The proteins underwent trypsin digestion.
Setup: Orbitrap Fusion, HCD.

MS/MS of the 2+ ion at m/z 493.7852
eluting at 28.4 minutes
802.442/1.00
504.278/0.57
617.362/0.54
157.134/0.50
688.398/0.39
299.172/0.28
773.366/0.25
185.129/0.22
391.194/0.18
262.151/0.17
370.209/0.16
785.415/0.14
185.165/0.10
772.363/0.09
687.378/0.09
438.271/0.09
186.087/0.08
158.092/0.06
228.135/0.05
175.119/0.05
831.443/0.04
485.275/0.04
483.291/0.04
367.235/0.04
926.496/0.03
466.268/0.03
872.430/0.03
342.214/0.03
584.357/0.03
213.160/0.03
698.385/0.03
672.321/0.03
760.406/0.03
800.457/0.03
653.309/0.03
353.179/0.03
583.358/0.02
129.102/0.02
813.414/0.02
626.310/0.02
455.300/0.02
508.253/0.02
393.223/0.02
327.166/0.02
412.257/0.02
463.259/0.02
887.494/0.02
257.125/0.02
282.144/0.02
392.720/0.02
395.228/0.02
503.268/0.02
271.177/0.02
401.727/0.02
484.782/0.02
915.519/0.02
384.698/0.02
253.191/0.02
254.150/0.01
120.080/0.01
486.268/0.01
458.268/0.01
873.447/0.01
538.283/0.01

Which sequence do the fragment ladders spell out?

The precursor sits at m/z 493.7852 with charge 2+, so the neutral mass is 985.556 Da.

y-ion series, C-terminus onward, starting at 19.018 (water plus a proton):
y1 175.119: +156.101 = R
y2 262.151: +87.032 = S
y3 391.194: +129.043 = E
y4 504.278: +113.084 = L/I
y5 617.362: +113.084 = L/I
y6 688.398: +71.036 = A
y7 802.442: +114.044 = N
y8 915.519: +113.077 = L/I
From: last y ion; to: whole peptide (MH+); difference: 71.04 = A

b series, N-terminal residue first, counted from a proton (1.007):
b2 185.129: +184.122 = a gap that could be A + L/I
b3 299.172: +114.043 = N
b4 370.209: +71.037 = A
b5 483.291: +113.082 = L/I

Peptide match ALNALLESR; calc. mass 985.556 Da. The mass differences alone cannot distinguish L from I.

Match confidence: firm
Assigned peaks:
| m/z | ion |
|---|---|
| 157.134 | a2 |
| 158.092 | y1-NH3 |
| 175.119 | y1 |
| 185.129 | b2 |
| 186.087 | NA internal |
| 228.135 | LN internal |
| 262.151 | y2 |
| 271.177 | a3 |
| 282.144 | b3-NH3 |
| 299.172 | b3 |
| 342.214 | a4 |
| 353.179 | b4-NH3 |
| 370.209 | b4 |
| 391.194 | y3 |
| 392.720 | y7-H2O^2 |
| 401.727 | y7^2 |
| 412.257 | LNAL internal |
| 455.300 | a5 |
| 458.268 | y8^2 |
| 466.268 | b5-NH3 |
| 483.291 | b5 |
| 484.782 | precursor-H2O^2 |
| 485.275 | precursor-NH3^2 |
| 486.268 | y4-H2O |
| 504.278 | y4 |
| 617.362 | y5 |
| 688.398 | y6 |
| 785.415 | y7-NH3 |
| 802.442 | y7 |
| 915.519 | y8 |